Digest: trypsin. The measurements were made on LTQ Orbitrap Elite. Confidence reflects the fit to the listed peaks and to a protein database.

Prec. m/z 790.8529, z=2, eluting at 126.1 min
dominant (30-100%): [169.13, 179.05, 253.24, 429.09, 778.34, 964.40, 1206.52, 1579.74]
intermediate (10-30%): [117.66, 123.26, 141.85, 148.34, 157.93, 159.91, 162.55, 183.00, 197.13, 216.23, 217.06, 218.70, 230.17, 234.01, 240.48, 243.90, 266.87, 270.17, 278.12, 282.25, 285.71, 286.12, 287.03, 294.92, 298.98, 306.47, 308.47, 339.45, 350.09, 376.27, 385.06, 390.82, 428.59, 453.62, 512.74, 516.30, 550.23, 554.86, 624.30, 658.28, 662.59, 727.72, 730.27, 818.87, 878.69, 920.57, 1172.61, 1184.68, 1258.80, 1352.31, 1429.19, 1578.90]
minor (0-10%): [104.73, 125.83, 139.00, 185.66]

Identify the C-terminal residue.
Cysteine, written C.

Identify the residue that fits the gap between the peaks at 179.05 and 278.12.
The step is 99.07; valine (V) has residue mass 99.07 and matches it.

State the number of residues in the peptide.
11 residues in total.

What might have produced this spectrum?
[+229.1629]-C[+57.0215]C[+57.0215]LDEGLEPVC[+57.0215] (prob. 99%)

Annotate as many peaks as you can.
y1+	179.05
y2+	278.12
b2+	550.23
b4+	778.34
b6+	964.40
b8+	1206.52
cleaved tag	230.17

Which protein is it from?
Flavin-containing monooxygenase (A0A3Q2FPE0), residues 20 to 30.

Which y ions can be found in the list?
y1 and y2.